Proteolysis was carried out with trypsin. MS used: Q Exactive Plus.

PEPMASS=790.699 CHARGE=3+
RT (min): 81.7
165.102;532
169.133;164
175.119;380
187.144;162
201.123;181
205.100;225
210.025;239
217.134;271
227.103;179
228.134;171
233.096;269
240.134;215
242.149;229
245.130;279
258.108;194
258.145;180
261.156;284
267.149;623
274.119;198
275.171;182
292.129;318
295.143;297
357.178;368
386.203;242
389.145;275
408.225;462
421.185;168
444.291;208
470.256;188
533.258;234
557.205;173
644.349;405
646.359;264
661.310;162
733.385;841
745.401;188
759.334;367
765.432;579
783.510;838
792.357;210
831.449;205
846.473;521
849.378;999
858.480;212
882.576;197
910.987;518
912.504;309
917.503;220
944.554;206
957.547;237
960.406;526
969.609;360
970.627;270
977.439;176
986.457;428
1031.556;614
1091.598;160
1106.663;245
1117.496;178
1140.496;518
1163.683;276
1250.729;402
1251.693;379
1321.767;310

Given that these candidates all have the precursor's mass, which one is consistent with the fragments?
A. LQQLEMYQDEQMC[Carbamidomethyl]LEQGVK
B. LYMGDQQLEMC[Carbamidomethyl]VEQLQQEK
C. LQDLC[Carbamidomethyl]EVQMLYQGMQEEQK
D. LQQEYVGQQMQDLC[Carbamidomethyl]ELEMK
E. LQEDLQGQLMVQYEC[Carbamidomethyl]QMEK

Which one? C, LQDLC[Carbamidomethyl]EVQMLYQGMQEEQK.

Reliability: near certain, 99%
Identified fragments: {"y(2)": 275.171, "y(4)": 533.258, "y(5)": 661.310, "y(6)": 792.357, "y(7)": 849.378, "y(8)": 977.439, "y(9)": 1140.496, "b(2)": 242.149, "b(3)": 357.178, "b(4)": 470.256, "b(6)": 759.334, "b(8)": 986.457, "b(9)": 1117.496, "y(2)-NH3": 258.145, "y(3)-H2O": 386.203, "y(8)-NH3": 960.406}
Probable second peptide in the scan: FFGSLPESWASGHSVPVITVVR [z=3] - y(1) 175.119, b(2) 295.143, y(7) 783.510, y(8) 882.576, y(9) 969.609, y(10) 1106.663, y(11) 1163.683